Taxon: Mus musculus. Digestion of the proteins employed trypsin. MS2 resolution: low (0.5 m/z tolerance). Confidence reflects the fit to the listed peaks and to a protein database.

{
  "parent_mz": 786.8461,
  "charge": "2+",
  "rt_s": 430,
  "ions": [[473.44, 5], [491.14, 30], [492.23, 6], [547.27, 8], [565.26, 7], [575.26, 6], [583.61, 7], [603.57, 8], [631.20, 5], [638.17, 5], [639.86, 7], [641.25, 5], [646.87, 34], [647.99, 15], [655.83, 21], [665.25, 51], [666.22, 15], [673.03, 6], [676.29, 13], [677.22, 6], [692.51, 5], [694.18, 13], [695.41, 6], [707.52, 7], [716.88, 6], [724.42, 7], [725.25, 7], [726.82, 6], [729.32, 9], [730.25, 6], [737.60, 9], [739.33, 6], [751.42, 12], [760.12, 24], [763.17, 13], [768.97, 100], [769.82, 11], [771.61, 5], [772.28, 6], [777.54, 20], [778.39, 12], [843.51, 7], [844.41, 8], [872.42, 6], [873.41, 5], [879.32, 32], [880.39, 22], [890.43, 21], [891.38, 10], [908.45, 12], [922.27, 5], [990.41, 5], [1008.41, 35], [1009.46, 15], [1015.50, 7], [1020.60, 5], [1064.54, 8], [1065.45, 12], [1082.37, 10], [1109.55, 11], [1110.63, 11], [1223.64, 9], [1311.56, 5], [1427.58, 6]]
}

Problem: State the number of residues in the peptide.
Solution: It has 13 residues.

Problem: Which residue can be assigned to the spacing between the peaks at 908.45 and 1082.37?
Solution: It works out to 173.92, which fits cysteine (C) with propionamide (residue mass 174.05).

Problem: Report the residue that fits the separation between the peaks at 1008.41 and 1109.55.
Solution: Delta = 101.14; match: threonine (T) (residue mass 101.05).

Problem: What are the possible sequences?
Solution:
  DFSNTETLC(+71.04)SEQK, 0.90

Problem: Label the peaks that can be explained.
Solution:
mz,ion
491.14,y4
492.23,y4 isotope
547.27,b5-H2O
565.26,b5
646.87,y11-H2O 2+
655.83,y11 2+
665.25,y5
666.22,y5 isotope
676.29,b6-H2O
694.18,b6
729.32,y12 2+
879.32,y7
880.39,y7 isotope
890.43,b8-H2O
908.45,b8
990.41,y8-H2O
1008.41,y8
1009.46,y8 isotope
1065.45,b9-NH3
1082.37,b9
1109.55,y9
1223.64,y10

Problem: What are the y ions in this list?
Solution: y4, y5, y7, y8, y9, y10, y11 and y12.

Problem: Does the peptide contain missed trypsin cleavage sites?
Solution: There are none.